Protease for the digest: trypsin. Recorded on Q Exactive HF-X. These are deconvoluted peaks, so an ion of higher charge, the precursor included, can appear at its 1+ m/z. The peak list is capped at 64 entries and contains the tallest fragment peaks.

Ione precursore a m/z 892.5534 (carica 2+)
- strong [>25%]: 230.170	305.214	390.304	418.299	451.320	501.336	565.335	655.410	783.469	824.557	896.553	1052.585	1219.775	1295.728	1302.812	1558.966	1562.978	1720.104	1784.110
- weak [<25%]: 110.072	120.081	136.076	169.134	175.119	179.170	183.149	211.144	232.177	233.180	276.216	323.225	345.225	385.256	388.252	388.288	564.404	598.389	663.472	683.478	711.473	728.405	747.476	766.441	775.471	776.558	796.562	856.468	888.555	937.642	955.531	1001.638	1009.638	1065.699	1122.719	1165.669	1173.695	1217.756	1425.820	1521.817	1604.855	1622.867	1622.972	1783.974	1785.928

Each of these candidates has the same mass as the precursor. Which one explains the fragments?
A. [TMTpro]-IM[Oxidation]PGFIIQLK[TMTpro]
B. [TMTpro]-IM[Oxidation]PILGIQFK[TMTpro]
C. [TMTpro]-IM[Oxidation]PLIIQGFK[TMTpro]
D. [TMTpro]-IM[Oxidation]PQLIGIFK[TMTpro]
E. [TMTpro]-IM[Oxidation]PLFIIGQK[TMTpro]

C, which is [TMTpro]-IM[Oxidation]PLIIQGFK[TMTpro]. How many b and y ions does each candidate match? 7 for A, 10 for B, 13 for C, 7 for D and 7 for E.

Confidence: very high
Peak identities: {"b1": 418.299, "y1": 451.320, "y3": 655.410, "a1": 390.304, "intact tag": 305.214, "y5": 896.553, "b2-64": 501.336, "b2": 565.335, "y4": 783.469, "y8": 1219.775, "b5-64": 824.557, "precursor": 1784.110, "y9-64": 1302.812, "b4-64": 711.473, "b6-64": 937.642, "y2": 598.389, "y6": 1009.638, "b5": 888.555, "b4": 775.471, "y4-17": 766.441, "b7-64": 1065.699, "b6": 1001.638, "F immonium": 120.081, "y7": 1122.719, "a4": 747.476}